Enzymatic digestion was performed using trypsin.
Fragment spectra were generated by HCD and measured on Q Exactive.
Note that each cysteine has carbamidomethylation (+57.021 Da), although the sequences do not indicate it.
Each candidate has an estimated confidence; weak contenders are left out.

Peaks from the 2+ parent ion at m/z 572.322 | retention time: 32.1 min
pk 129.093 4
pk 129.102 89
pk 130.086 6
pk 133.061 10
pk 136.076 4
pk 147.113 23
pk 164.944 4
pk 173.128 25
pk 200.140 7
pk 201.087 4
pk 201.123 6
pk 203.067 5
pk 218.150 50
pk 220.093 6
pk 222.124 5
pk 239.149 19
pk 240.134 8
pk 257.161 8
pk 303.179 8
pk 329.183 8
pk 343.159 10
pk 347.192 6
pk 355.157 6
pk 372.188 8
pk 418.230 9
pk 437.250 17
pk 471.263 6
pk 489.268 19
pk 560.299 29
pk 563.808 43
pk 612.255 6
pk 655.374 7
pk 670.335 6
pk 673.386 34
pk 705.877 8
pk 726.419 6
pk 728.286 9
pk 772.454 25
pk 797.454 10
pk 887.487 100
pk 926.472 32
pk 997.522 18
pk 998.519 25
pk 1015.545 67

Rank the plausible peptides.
{"KQDVLAAAEAK": 0.99}

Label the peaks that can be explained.
y9 at 887.49; y1-H2O at 129.10; y10 at 1015.55; y2 at 218.15; p-NH3(2+) at 563.81; y7 at 673.39; y6 at 560.30; y10-NH3 at 998.52; y8 at 772.45; y1 at 147.11; y5 at 489.27; b2-H2O at 239.15; b10 at 997.52; internal QDV at 343.16; b8 at 797.45; y4 at 418.23; b3 at 372.19; y3-H2O at 329.18; b2-NH3 at 240.13; b2 at 257.16; b6 at 655.37; y2-H2O at 200.14; b7 at 726.42; b4 at 471.26; y2-NH3 at 201.12; y1-NH3 at 130.09; y3 at 347.19; b3-NH3 at 355.16; internal AE at 201.09

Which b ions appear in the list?
b2, b3, b4, b6, b7, b8 and b10.

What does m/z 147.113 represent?
m/z 147.113 corresponds to y1, i.e. the last residue (K), charge 1+.

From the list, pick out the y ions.
y1, y2, y3, y4, y5, y6, y7, y8, y9 and y10.

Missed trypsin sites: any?
Missed after K1; count 1.